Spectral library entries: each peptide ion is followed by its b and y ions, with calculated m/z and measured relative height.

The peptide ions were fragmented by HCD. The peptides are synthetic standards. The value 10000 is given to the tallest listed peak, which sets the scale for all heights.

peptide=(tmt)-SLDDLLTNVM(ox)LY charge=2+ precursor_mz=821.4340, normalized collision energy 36
182.081 [300] (y_1)
295.165 [400] (y_2)
317.202 [300] (b_1)
430.286 [400] (b_2)
442.201 [300] (y_3)
545.313 [1300] (b_3)
660.340 [7700] (b_4)
773.424 [10000] (b_5)
886.508 [4700] (b_6)
987.556 [1700] (b_7)
1101.599 [2800] (b_8)
1200.667 [600] (b_9)

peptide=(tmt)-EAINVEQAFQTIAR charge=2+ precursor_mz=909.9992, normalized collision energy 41
175.119 [5498] (y_1)
246.156 [1100] (y_2)
359.213 [10000] (b_1)
430.250 [9800] (b_2)
460.288 [1000] (y_4)
543.334 [4500] (b_3)
588.346 [700] (y_5)
657.377 [7998] (b_4)
735.415 [900] (y_6)
756.445 [3601] (b_5)
806.452 [1100] (y_7)
885.488 [3301] (b_6)
934.510 [2100] (y_8)
1013.547 [1899] (b_7)
1063.553 [1400] (y_9)
1084.584 [1500] (b_8)
1162.621 [800] (y_10)
1231.652 [400] (b_9)
1276.664 [1700] (y_11)
1359.711 [100] (b_10)
1389.749 [800] (y_12)
1460.758 [1200] (b_11)
1644.879 [400] (b_13)

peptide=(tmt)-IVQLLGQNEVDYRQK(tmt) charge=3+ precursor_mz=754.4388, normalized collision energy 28
330.721 [100] (y_3(2+))
343.254 [1700] (b_1)
376.276 [700] (y_1)
412.253 [10000] (y_4(2+))
442.323 [900] (b_2)
469.766 [200] (y_5(2+))
504.334 [600] (y_2)
519.301 [1000] (y_6(2+))
570.381 [1000] (b_3)
583.822 [100] (y_7(2+))
640.843 [200] (y_8(2+))
683.465 [1000] (b_4)
704.873 [100] (y_9(2+))
733.383 [1300] (y_10(2+))
789.925 [1000] (y_11(2+))
796.549 [900] (b_5)
823.499 [400] (y_4)
846.468 [600] (y_12(2+))
853.571 [300] (b_6)
879.491 [300] (b_13(2+))
910.497 [700] (y_13(2+))
938.526 [200] (y_5)
960.031 [1300] (y_14(2+))
981.629 [200] (b_7)
1037.594 [100] (y_6)
1224.715 [200] (b_9)
1438.810 [700] (b_11)

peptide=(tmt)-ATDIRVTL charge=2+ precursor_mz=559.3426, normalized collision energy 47
132.102 [400] (y_1)
233.150 [1000] (y_2)
301.207 [700] (b_1)
332.218 [100] (y_3)
393.737 [800] (b_5(2+))
402.255 [1400] (b_2)
488.319 [3701] (y_4)
517.282 [10000] (b_3)
601.403 [4500] (y_5)
630.366 [1000] (b_4)
716.430 [200] (y_6)

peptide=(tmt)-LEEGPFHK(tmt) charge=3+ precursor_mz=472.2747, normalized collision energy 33
257.171 [9800] (y_2(2+))
330.705 [500] (y_3(2+))
343.254 [1000] (b_1)
376.276 [10000] (y_1)
379.232 [1200] (y_4(2+))
407.742 [3401] (y_5(2+))
513.335 [8398] (y_2)
520.274 [700] (b_7(2+))
536.785 [400] (y_7(2+))
601.339 [3000] (b_3)
658.361 [9502] (b_4)
660.403 [2200] (y_3)
755.414 [400] (b_5)
757.456 [200] (y_4)
814.477 [200] (y_5)
902.482 [2700] (b_6)

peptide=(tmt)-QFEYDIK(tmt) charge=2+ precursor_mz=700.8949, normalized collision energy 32
358.229 [5698] (b_1)
376.276 [3899] (y_1)
489.360 [10000] (y_2)
505.297 [1600] (b_2)
604.387 [1300] (y_3)
634.340 [2800] (b_3)
767.450 [1899] (y_4)
797.403 [800] (b_4)
896.493 [1000] (y_5)
912.430 [5400] (b_5)
1025.514 [800] (b_6)
1043.561 [2300] (y_6)

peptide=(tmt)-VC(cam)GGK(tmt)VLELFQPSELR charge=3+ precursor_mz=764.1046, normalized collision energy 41
175.119 [5498] (y_1)
288.203 [6299] (y_2)
329.239 [3101] (b_1)
417.246 [300] (y_3)
480.789 [2700] (b_5(2+))
489.269 [1100] (b_2)
504.278 [400] (y_4)
530.323 [3301] (b_6(2+))
546.291 [600] (b_3)
586.865 [3000] (b_7(2+))
601.330 [4099] (y_5)
603.312 [600] (b_4)
651.386 [10000] (b_8(2+))
707.928 [5098] (b_9(2+))
729.389 [1000] (y_6)
781.462 [2500] (b_10(2+))
844.501 [600] (y_12(2+))
845.492 [2600] (b_11(2+))
873.012 [200] (y_13(2+))
876.457 [1801] (y_7)
901.522 [1000] (y_14(2+))
937.534 [200] (b_13(2+))
960.570 [300] (b_5)
981.538 [1700] (y_15(2+))
989.541 [2500] (y_8)
1002.055 [200] (b_14(2+))
1058.597 [700] (b_15(2+))
1118.584 [1500] (y_9)
1172.723 [200] (b_7)
1231.668 [1700] (y_10)
1301.765 [300] (b_8)
1330.737 [900] (y_11)
1414.849 [200] (b_9)
1561.918 [100] (b_10)

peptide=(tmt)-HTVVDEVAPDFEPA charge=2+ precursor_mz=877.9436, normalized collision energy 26
187.108 [8599] (y_2)
316.150 [300] (y_3)
367.229 [200] (b_1)
468.277 [200] (b_2)
505.279 [1801] (b_7(2+))
540.798 [1899] (b_8(2+))
567.345 [400] (b_3)
589.324 [100] (b_9(2+))
646.838 [1400] (b_10(2+))
666.414 [600] (b_4)
675.298 [1899] (y_6)
720.372 [400] (b_11(2+))
746.336 [500] (y_7)
781.441 [1100] (b_5)
784.893 [1600] (b_12(2+))
910.483 [1300] (b_6)
1009.552 [3601] (b_7)
1080.589 [10000] (b_8)
1292.668 [700] (b_10)
1439.737 [600] (b_11)
1568.779 [3000] (b_12)

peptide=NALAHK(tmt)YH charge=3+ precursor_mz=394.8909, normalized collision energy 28
156.077 [10000] (y_1)
186.087 [1300] (b_2)
299.171 [300] (b_3)
319.140 [1500] (y_2)
338.703 [1000] (y_3(2+))
407.232 [4700] (y_4(2+))
442.751 [8301] (y_5(2+))
499.293 [5098] (y_6(2+))
514.298 [1100] (b_7(2+))
534.811 [2400] (y_7(2+))
676.398 [1700] (y_3)

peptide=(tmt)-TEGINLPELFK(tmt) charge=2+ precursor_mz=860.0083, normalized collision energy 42
331.218 [3701] (b_1)
376.276 [9399] (y_1)
460.260 [4199] (b_2)
517.282 [6499] (b_3)
523.344 [3701] (y_2)
630.366 [3999] (b_4)
636.428 [2600] (y_3)
744.409 [10000] (b_5)
765.471 [500] (y_4)
857.493 [3201] (b_6)
862.524 [5801] (y_5)
954.546 [200] (b_7)
975.608 [700] (y_6)
1083.588 [900] (b_8)
1089.651 [500] (y_7)
1196.672 [200] (b_9)
1259.756 [100] (y_9)

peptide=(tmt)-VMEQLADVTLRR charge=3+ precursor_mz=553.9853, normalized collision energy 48
166.114 [100] (y_2(2+))
175.119 [10000] (y_1)
222.656 [300] (y_3(2+))
273.180 [800] (y_4(2+))
322.714 [3999] (y_5(2+))
329.239 [7100] (b_1)
331.220 [300] (y_2)
380.227 [200] (y_6(2+))
415.746 [300] (y_7(2+))
444.304 [400] (y_3)
460.279 [5601] (b_2)
472.288 [200] (y_8(2+))
545.352 [500] (y_4)
589.322 [5200] (b_3)
644.420 [400] (y_5)
666.359 [100] (y_11(2+))
717.380 [2800] (b_4)
743.418 [200] (b_11(2+))
759.447 [100] (y_6)
830.484 [500] (y_7)
1016.528 [300] (b_7)

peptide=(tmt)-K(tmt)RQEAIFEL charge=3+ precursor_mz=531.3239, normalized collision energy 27
132.102 [7958] (y_1)
261.145 [1364] (y_2)
294.218 [455] (b_1(2+))
408.213 [1136] (y_3)
500.819 [1591] (b_4(2+))
536.337 [3638] (b_5(2+))
592.879 [9545] (b_6(2+))
666.414 [9772] (b_7(2+))
730.935 [10000] (b_8(2+))